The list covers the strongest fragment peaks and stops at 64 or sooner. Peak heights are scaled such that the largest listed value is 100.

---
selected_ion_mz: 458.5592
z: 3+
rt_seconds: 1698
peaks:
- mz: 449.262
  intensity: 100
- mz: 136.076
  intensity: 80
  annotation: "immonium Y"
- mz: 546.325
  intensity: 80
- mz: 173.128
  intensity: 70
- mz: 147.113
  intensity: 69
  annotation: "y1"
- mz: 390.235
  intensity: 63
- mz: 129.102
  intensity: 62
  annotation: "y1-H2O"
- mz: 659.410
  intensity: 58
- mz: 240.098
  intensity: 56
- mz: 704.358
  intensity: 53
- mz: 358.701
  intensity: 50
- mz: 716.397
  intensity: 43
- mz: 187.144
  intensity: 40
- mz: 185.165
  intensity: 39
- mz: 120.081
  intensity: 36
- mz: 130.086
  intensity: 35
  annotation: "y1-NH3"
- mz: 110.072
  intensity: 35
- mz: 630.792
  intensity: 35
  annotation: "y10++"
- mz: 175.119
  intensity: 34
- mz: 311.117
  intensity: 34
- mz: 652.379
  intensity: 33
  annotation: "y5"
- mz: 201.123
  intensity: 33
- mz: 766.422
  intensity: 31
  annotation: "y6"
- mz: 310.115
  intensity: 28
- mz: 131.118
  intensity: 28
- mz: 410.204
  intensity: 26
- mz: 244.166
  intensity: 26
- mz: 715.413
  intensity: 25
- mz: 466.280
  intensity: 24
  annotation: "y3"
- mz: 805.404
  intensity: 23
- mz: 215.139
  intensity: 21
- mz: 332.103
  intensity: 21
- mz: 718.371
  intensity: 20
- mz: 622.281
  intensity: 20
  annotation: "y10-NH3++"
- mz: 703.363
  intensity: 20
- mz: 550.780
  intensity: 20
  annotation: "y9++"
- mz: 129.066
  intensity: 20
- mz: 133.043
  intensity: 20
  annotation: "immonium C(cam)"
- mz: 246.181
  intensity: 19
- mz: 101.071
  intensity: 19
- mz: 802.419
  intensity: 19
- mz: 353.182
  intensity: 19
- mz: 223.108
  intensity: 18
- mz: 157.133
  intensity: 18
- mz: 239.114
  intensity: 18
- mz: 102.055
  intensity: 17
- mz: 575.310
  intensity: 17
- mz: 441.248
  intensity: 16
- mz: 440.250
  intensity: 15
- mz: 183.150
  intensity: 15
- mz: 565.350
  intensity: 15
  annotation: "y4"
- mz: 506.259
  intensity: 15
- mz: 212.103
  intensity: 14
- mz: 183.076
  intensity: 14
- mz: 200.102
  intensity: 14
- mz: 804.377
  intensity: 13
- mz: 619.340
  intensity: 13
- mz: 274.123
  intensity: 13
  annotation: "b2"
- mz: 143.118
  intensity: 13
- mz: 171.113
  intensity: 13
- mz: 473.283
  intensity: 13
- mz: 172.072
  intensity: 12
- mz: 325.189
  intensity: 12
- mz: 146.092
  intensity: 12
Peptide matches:
#1 IC(cam)GNYNSVYRK [high, 99%]
Modified residues: carbamidomethylation on C2
Molecular formula: C59H92N18O18S
Calculated mass: 1372.6558 Da
Intensity explained: 24%
Residues the ladder does not order: G3-Y5, Y9-R10

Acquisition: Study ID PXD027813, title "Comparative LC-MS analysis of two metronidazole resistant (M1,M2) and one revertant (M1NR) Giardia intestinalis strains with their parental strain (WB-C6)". The sample is from Giardia lamblia ATCC 50803. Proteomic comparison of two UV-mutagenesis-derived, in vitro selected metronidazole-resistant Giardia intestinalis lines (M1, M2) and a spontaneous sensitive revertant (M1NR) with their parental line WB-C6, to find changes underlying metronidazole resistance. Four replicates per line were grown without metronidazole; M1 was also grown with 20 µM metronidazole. Recorded for this sample: material: trophozoite cells; medium: TYI-S-33; strain: WB-C6; genotype: parental, metronidazole sensitive. The sample was digested using trypsin. Fragmentation by HCD; spectra measured on Q Exactive Plus.